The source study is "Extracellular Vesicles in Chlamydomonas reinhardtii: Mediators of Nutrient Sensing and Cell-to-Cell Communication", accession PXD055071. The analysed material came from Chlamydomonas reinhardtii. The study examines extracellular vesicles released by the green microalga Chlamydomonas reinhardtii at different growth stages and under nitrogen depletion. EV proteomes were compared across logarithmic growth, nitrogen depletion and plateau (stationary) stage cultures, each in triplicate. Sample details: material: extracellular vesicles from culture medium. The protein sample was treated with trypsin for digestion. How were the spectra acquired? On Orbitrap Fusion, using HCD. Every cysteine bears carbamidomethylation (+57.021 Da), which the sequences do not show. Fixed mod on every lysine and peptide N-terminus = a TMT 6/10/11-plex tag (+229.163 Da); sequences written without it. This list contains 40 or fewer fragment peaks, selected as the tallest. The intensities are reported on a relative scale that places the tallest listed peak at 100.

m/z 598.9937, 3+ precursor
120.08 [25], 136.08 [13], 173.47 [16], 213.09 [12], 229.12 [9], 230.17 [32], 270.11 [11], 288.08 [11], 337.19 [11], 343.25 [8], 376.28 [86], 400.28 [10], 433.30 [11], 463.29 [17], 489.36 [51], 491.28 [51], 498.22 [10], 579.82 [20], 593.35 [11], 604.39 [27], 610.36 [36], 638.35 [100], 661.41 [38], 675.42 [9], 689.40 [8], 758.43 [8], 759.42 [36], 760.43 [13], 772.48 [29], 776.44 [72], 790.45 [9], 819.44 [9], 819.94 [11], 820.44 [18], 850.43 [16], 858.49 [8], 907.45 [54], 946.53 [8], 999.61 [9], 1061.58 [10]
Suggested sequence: GLPFDVM[Oxidation]EGDIK
Match probability: 99%
Error: -2.6 ppm
Cleavages seen: 8 of 11
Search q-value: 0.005
Protein: RRM domain-containing protein (CHLRE_17g741850v5, A8JE98)
Protein positions: 34-45
Observed mass: 1793.959 Da
Fragment annotation:
- 376.28: y1
- 489.36: y2
- 661.41: y4
- 759.42: b5
- 230.17: whole tag
- 604.39: y3
- 120.08: F immonium
- 400.28: b2
- 790.45: y5
- 858.49: b6